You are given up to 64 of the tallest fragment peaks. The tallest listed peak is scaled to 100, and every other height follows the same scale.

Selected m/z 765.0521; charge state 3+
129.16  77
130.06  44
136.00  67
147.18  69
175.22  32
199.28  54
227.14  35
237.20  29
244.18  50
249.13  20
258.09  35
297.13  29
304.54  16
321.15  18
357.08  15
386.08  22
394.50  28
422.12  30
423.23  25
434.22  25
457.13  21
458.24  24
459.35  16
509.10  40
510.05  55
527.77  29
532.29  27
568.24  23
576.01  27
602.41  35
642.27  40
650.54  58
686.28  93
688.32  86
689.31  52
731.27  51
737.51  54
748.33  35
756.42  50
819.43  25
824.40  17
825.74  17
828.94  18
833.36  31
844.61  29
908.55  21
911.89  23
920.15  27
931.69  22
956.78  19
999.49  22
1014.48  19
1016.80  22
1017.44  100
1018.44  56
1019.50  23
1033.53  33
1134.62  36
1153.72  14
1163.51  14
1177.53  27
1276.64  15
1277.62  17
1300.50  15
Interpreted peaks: [(147.18, "y1 +K"), (748.33, "y6"), (819.43, "y7 +A"), (1017.44, "y9 +PT"), (911.89, "y17++"), (1033.53, "y19++ +QD"), (227.14, "b2 +IL"), (756.42, "b8"), (737.51, "b14++"), (129.16, "y1-H2O"), (999.49, "y9-H2O"), (199.28, "a2"), (136.00, "Imm-Y"), (1018.44, "y9 isotope")]
First choice: ILQDAAGSKEYVPTATENEQK as its M+1 isotope
Estimated probability: 90%
Modified residues: none
Monoisotopic mass: 2291.1281 Da
Intensity explained: 32%
Observed mass: 2292.134 Da (M+1 peak)
Residues whose order the peaks leave open: Q3-D4, A5-S8, K9-V12, P13-T14, T16-Q20

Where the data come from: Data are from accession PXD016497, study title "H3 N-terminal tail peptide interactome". Species of origin: Xenopus laevis. Enzyme used for proteolysis: trypsin. Data were collected with HCD fragmentation on Orbitrap Fusion. Expect fragment mass errors of up to 0.5 m/z.